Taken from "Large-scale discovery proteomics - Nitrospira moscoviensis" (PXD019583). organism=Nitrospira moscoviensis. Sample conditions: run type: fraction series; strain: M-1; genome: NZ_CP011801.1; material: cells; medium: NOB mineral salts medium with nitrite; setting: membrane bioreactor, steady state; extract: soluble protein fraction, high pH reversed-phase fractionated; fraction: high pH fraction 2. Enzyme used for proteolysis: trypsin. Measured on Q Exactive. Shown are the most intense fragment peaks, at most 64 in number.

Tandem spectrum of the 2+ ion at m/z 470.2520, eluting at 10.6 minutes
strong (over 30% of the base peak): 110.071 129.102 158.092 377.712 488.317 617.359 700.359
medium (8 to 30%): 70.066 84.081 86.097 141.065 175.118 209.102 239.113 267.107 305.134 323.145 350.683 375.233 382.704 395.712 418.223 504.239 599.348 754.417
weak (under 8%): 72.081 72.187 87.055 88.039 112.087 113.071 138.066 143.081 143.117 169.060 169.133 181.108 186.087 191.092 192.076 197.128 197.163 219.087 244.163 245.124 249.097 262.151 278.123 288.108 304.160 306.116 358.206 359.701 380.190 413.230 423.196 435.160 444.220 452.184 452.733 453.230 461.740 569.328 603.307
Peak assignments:
ion	m/z
L/I immonium	86.097
a1	87.055
H immonium	110.071
R-17 immonium	112.087
a2	158.092
b2-17	169.060
y1	175.118
int(AH-28)	181.108
b2	186.087
int(AH)	209.102
int(HE-28)	239.113
y2-17	245.124
int(HE-18)	249.097
y2	262.151
int(HE)	267.107
b3-18	305.134
b3-17	306.116
b3	323.145
y3-17	358.206
y3	375.233
y6(2+)	377.712
int(HEI)	380.190
y7(2+)	413.230
b4-17	435.160
b4	452.184
precursor-17(2+)	461.740
y4	488.317
y5-18	599.348
y5	617.359
y6	754.417
Call: NAHEILSR [very high, 99%]
Mods: none
Precursor error: -4.2 ppm
Share of listed intensity explained: 62%
Backbone bonds with an ion: 7 of 7
Neutral mass: 938.489 Da
Residues whose order the peaks leave open: none